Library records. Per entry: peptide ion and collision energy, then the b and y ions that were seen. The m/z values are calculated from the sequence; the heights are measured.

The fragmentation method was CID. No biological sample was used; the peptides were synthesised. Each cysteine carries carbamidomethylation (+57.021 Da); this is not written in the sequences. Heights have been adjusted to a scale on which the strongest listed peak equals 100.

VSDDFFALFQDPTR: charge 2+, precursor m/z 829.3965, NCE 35
276.167 (1) = y2+
302.135 (1) = b3+
373.219 (27) = y3+
417.162 (3) = b4+
474.251 (1) = y8++
488.246 (32) = y4+
564.230 (6) = b5+
616.305 (38) = y5+
621.319 (1) = y10++
711.298 (14) = b6+
736.346 (2) = y12++
763.373 (100) = y6+
779.862 (2) = y13++
782.336 (18) = b7+
876.457 (48) = y7+
895.420 (39) = b8+
947.495 (46) = y8+
1042.488 (22) = b9+
1094.563 (30) = y9+
1170.547 (27) = b10+
1241.631 (6) = y10+
1285.573 (16) = b11+
1356.658 (2) = y11+
1382.626 (1) = b12+
1471.685 (1) = y12+
1483.674 (2) = b13+
1558.717 (1) = y13+

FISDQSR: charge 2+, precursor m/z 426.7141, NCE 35
175.119 (2) = y1+
253.122 (1) = y4++
261.160 (27) = b2+
262.151 (5) = y2+
296.638 (1) = y5++
348.192 (4) = b3+
353.180 (3) = y6++
390.210 (6) = y3+
463.219 (4) = b4+
505.237 (6) = y4+
591.277 (3) = b5+
592.269 (100) = y5+
678.309 (1) = b6+
705.353 (2) = y6+

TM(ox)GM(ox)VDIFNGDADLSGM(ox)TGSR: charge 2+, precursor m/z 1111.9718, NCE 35
319.172 (4) = y3+
420.220 (9) = y4+
453.147 (4) = b4+
552.216 (13) = b5+
563.246 (2) = y11++
567.255 (5) = y5+
591.756 (2) = y12++
624.277 (28) = y6+
648.778 (2) = y13++
667.243 (15) = b6+
711.309 (44) = y7+
722.312 (1) = y14++
780.327 (27) = b7+
824.393 (40) = y8+
836.368 (3) = y16++
885.902 (8) = y17++
927.395 (25) = b8+
939.420 (43) = y9+
959.419 (8) = y18++
987.930 (33) = y19++
1010.457 (49) = y10+
1041.438 (25) = b9+
1061.448 (13) = y20++
1098.459 (2) = b10+
1125.484 (10) = y11+
1182.505 (75) = y12+
1213.486 (20) = b11+
1284.524 (7) = b12+
1296.548 (64) = y13+
1399.550 (22) = b13+
1443.617 (100) = y14+
1512.635 (16) = b14+
1556.701 (28) = y15+
1599.667 (13) = b15+
1656.688 (2) = b16+
1671.728 (39) = y16+
1770.796 (10) = y17+
1803.723 (5) = b17+
1904.771 (3) = b18+
1917.832 (2) = y18+
1961.793 (2) = b19+
1974.853 (4) = y19+

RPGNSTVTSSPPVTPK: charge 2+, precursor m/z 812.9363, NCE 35
244.166 (6) = y2+
254.161 (1) = b2+
311.183 (1) = b3+
345.213 (6) = y3+
425.226 (1) = b4+
444.282 (1) = y4+
450.730 (1) = b9++
457.253 (1) = y9++
494.246 (1) = b10++
512.258 (1) = b5+
541.334 (5) = y5+
542.773 (2) = b11++
591.299 (4) = b12++
613.305 (1) = b6+
638.387 (100) = y6+
640.833 (5) = b13++
691.357 (13) = b14++
712.374 (6) = b7+
725.419 (4) = y7+
739.884 (2) = b15++
900.453 (4) = b9+
913.499 (3) = y9+
987.485 (32) = b10+
1012.567 (1) = y10+
1084.538 (2) = b11+
1181.591 (1) = b12+
1200.647 (1) = y12+
1280.659 (12) = b13+
1314.690 (1) = y13+
1371.711 (2) = y14+
1381.707 (33) = b14+
1468.764 (1) = y15+
1478.760 (1) = b15+

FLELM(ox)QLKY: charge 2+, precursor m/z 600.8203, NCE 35
182.081 (8) = y1+
261.160 (32) = b2+
276.163 (1) = y4++
310.176 (36) = y2+
390.202 (18) = b3+
406.223 (1) = y6++
423.260 (9) = y3+
503.286 (11) = b4+
510.283 (27) = b8++
527.286 (6) = y8++
551.319 (12) = y4+
650.322 (13) = b5+
698.354 (23) = y5+
778.380 (13) = b6+
811.438 (35) = y6+
891.464 (100) = b7+
940.481 (85) = y7+
1019.559 (23) = b8+
1053.565 (4) = y8+

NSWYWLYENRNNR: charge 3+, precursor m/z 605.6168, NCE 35
175.119 (1) = y1+
202.082 (5) = b2+
202.106 (5) = y3++
280.157 (1) = y4++
289.162 (1) = y2+
337.178 (5) = y5++
388.162 (19) = b3+
401.699 (6) = y6++
403.205 (4) = y3+
483.231 (22) = y7++
539.773 (17) = y8++
551.225 (12) = b4+
559.306 (3) = y4+
632.813 (57) = y9++
673.349 (2) = y5+
714.344 (100) = y10++
737.304 (9) = b5+
763.844 (2) = b11++
802.391 (1) = y6+
807.384 (93) = y11++
820.866 (2) = b12++
850.900 (8) = y12++
965.455 (2) = y7+
1013.452 (1) = b7+
1078.539 (1) = y8+
1142.494 (1) = b8+
1256.537 (1) = b9+

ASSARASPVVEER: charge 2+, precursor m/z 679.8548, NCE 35
246.108 (1) = b3+
304.162 (51) = y2+
316.162 (1) = b7++
317.146 (1) = b4+
364.688 (1) = b8++
364.701 (1) = y6++
408.217 (1) = y7++
433.204 (4) = y3+
463.756 (1) = b10++
473.247 (9) = b5+
521.786 (2) = y9++
528.278 (2) = b11++
532.273 (4) = y4+
544.284 (3) = b6+
557.304 (3) = y10++
592.799 (1) = b12++
600.820 (1) = y11++
631.316 (10) = b7+
631.341 (10) = y5+
644.336 (2) = y12++
728.369 (27) = b8+
728.394 (27) = y6+
815.426 (21) = y7+
827.437 (17) = b9+
886.463 (38) = y8+
926.505 (25) = b10+
1042.564 (1) = y9+
1055.548 (100) = b11+
1113.601 (1) = y10+
1184.591 (32) = b12+
1200.633 (1) = y11+

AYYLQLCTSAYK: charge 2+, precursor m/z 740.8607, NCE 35
235.108 (8) = b2+
310.176 (12) = y2+
365.165 (1) = y6++
381.213 (17) = y3+
398.171 (54) = b3+
468.245 (28) = y4+
485.737 (4) = y8++
511.255 (30) = b4+
542.279 (3) = y9++
569.293 (26) = y5+
623.810 (70) = y10++
639.314 (29) = b5+
705.342 (5) = y11++
729.324 (78) = y6+
752.398 (26) = b6+
842.408 (93) = y7+
912.428 (14) = b7+
970.466 (100) = y8+
1013.476 (17) = b8+
1083.550 (61) = y9+
1100.508 (15) = b9+
1171.545 (11) = b10+
1246.614 (26) = y10+
1334.609 (21) = b11+
1409.677 (1) = y11+

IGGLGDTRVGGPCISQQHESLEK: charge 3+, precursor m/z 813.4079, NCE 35
276.155 (1) = y2+
303.161 (1) = y5++
341.218 (4) = b4+
371.690 (2) = y6++
389.239 (1) = y3+
398.240 (2) = b5+
435.246 (2) = b9++
476.271 (7) = y4+
492.267 (6) = b11++
499.749 (2) = y8++
513.267 (7) = b6+
543.265 (6) = y9++
605.314 (14) = y5+
614.314 (5) = b7+
620.809 (7) = b13++
677.351 (11) = b14++
679.822 (1) = y11++
720.867 (12) = b15++
728.348 (18) = y12++
742.373 (19) = y6+
756.859 (35) = y13++
770.416 (27) = b8+
785.370 (100) = y14++
834.904 (5) = y15++
848.925 (5) = b17++
869.484 (9) = b9+
870.432 (11) = y7+
912.955 (5) = y16++
926.505 (5) = b10+
963.479 (39) = y17++
981.976 (12) = b19++
983.527 (13) = b11+
998.490 (13) = y8+
1020.992 (7) = y18++
1025.492 (6) = b20++
1049.503 (54) = y19++
1080.580 (3) = b12+
1082.034 (6) = b21++
1085.522 (19) = y9+
1134.556 (19) = y21++
1146.556 (25) = b22++
1163.066 (19) = y22++
1198.606 (6) = y10+
1240.610 (4) = b13+
1353.694 (3) = b14+
1358.637 (2) = y11+
1440.726 (1) = b15+
1455.690 (1) = y12+
1568.785 (1) = b16+
1569.733 (1) = y14+
1696.844 (2) = b17+

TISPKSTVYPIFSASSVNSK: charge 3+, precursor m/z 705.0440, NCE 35
215.139 (4) = b2+
234.145 (4) = y2+
264.163 (1) = b5++
302.171 (8) = b3+
311.164 (1) = y6++
348.188 (15) = y3+
358.203 (5) = b7++
390.198 (1) = y8++
399.224 (1) = b4+
407.737 (2) = b8++
447.256 (18) = y4+
463.733 (21) = y9++
489.269 (7) = b9++
520.275 (2) = y10++
527.319 (5) = b5+
534.288 (42) = y5+
537.795 (52) = b10++
568.801 (100) = y11++
594.337 (53) = b11++
614.351 (1) = b6+
621.320 (69) = y6+
650.333 (14) = y12++
667.871 (55) = b12++
692.357 (47) = y7+
711.387 (2) = b13++
715.398 (3) = b7+
746.906 (36) = b14++
779.389 (53) = y8+
790.422 (18) = b15++
814.467 (19) = b8+
833.938 (18) = b16++
883.472 (19) = b17++
906.481 (5) = y17++
926.458 (66) = y9+
940.494 (24) = b18++
949.997 (22) = y18++
977.530 (64) = b9+
1039.542 (5) = y10+
1136.595 (9) = y11+
1187.667 (15) = b11+
1299.658 (1) = y12+
1334.735 (1) = b12+

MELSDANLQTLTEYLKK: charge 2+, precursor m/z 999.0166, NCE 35
374.174 (8) = b3+
388.292 (8) = y3+
461.206 (3) = b4+
498.292 (4) = y8++
551.355 (23) = y4+
562.322 (1) = y9++
576.233 (11) = b5+
618.864 (3) = y10++
647.271 (6) = b6+
675.885 (3) = y11++
680.398 (18) = y5+
711.404 (15) = y12++
761.313 (9) = b7+
768.917 (11) = y13++
781.445 (52) = y6+
812.433 (25) = y14++
868.975 (100) = y15++
874.398 (23) = b8+
894.529 (33) = y7+
925.964 (2) = b16++
933.496 (15) = y16++
1002.456 (2) = b9+
1103.504 (5) = b10+
1123.636 (80) = y9+
1216.588 (4) = b11+
1236.720 (60) = y10+
1317.635 (3) = b12+
1350.763 (66) = y11+
1421.800 (58) = y12+
1446.678 (6) = b13+
1536.827 (24) = y13+
1609.741 (4) = b14+
1623.859 (25) = y14+
1722.825 (4) = b15+
1736.943 (7) = y15+
1850.920 (2) = b16+
1865.985 (1) = y16+

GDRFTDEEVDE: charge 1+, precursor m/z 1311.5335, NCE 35
476.225 (1) = b4+
491.198 (1) = y4+
577.273 (1) = b5+
620.241 (2) = y5+
692.300 (49) = b6+
821.342 (11) = b7+
836.316 (1) = y7+
950.385 (13) = b8+
983.384 (1) = y8+
1049.453 (5) = b9+
1139.485 (52) = y9+
1164.480 (100) = b10+
1254.512 (1) = y10+

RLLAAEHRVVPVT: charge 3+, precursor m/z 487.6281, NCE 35
219.134 (1) = y2+
263.179 (1) = b5++
270.192 (3) = b2+
316.187 (15) = y3+
335.716 (1) = y6++
383.277 (5) = b3+
396.230 (1) = b7++
404.245 (2) = y7++
415.255 (50) = y4+
454.314 (1) = b4+
474.280 (12) = b8++
504.285 (1) = y9++
514.324 (1) = y5+
523.815 (3) = b9++
525.351 (1) = b5+
539.804 (1) = y10++
573.349 (56) = b10++
596.346 (1) = y11++
621.875 (1) = b11++
652.888 (1) = y12++
654.393 (4) = b6+
670.425 (2) = y6+
671.409 (100) = b12++
791.452 (1) = b7+
807.484 (1) = y7+
936.526 (1) = y8+
1007.563 (1) = y9+